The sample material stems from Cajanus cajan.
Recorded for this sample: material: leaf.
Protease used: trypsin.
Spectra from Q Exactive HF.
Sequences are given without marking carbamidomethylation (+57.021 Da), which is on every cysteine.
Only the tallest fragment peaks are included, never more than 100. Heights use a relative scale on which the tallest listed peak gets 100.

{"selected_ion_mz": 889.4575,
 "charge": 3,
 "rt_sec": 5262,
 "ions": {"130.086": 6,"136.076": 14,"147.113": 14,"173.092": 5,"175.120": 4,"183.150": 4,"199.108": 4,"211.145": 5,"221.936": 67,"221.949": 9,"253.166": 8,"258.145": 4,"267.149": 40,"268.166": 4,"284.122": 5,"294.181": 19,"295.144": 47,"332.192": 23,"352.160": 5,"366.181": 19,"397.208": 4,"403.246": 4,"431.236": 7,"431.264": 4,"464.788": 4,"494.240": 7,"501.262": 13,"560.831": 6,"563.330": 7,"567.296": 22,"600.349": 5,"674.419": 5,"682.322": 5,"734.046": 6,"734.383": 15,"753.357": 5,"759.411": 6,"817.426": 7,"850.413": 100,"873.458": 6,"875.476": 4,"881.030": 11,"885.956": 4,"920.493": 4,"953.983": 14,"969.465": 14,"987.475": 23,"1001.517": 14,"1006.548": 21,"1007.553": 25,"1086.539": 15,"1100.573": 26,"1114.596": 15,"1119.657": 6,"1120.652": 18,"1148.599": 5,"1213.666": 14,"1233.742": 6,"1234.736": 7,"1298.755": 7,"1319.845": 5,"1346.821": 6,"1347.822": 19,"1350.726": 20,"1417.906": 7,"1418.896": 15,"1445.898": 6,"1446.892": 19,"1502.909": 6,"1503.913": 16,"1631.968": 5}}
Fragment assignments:
| m/z | ion |
|---|---|
| 147.113 | y(1) |
| 294.181 | y(2) |
| 567.296 | y(4) |
| 682.322 | y(5) |
| 753.357 | y(6) |
| 850.413 | y(7) |
| 987.475 | y(8) |
| 494.240 | y(8)++ |
| 1086.539 | y(9) |
| 953.983 | y(17)++ |
| 1100.573 | y(20)++ |
| 295.144 | b(2) |
| 366.181 | b(3) |
| 130.086 | y(1)-NH3 |
| 969.465 | y(8)-H2O |
| 267.149 | a(2) |
| 173.092 | internal AT |
| 199.108 | internal TP |
| 258.145 | internal GSL |
| 284.122 | internal PAD |
| 397.208 | internal PADL |
Possible peptides: {"FFATPPVHGSLANQIVHPADLCFK": "99%"}
Modifications: only the fixed ones
Theoretical neutral mass: 2665.3475 Da
Backbone bonds with an ion: 12 of 23
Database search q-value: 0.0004
From protein: L-idonate 5-dehydrogenase (KK1_040057, A0A151R8H8)
Protein's organism: Cajanus cajan
Observed mass: 2665.351 Da
Order taken from the database: P5-V7, H8-I15, L21-C22